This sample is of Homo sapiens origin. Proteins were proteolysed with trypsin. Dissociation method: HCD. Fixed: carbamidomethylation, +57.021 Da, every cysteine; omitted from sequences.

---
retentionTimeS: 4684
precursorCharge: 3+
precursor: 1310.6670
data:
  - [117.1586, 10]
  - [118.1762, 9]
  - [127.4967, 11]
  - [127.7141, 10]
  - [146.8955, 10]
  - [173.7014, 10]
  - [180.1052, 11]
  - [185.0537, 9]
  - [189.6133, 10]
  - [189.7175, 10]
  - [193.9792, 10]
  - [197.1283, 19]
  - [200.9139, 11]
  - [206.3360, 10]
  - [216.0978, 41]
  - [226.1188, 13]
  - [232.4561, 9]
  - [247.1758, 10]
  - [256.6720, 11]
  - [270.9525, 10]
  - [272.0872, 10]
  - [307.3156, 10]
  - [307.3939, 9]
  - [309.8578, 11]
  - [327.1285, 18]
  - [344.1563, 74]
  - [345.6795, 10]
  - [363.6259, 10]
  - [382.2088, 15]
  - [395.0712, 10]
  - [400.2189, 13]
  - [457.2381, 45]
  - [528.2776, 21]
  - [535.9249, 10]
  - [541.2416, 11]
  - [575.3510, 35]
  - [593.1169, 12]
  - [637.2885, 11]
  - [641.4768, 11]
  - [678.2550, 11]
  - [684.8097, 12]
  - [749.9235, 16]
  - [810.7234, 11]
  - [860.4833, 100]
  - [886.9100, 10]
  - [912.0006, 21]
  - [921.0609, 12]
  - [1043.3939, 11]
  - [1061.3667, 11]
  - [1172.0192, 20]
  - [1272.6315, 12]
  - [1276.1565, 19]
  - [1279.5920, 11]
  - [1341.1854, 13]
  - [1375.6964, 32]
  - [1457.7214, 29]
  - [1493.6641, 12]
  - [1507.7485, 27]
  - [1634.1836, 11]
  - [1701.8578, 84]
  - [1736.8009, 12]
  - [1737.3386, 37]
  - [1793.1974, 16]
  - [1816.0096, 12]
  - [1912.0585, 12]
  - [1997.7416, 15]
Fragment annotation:
860.4833 → y8
1701.8578 → y31^2
344.1563 → b3
457.2381 → b4
216.0978 → b2
575.3510 → y5
912.0006 → y17^2
528.2776 → b5
1276.1565 → y24^2
327.1285 → b3-NH3
226.1188 → PQ internal
Proposed sequence: SQQLAPQYTYAQGGQQTWAPERPLVGVN[Deamidated]GLDVTSLR (good, 90%)
Molecular formula: C173H269N49O56 | Share of listed intensity explained: 40% | Cleavages seen: 8 of 35 | Source protein: Filamin-A (FLNA, P21333) | Residues: 1754-1789 | Observed mass: 3928.979 Da | Stretches of unproven order: S1-Q2, P6-Q12, G13-A19, P20-N28, G29-D31, V32-R36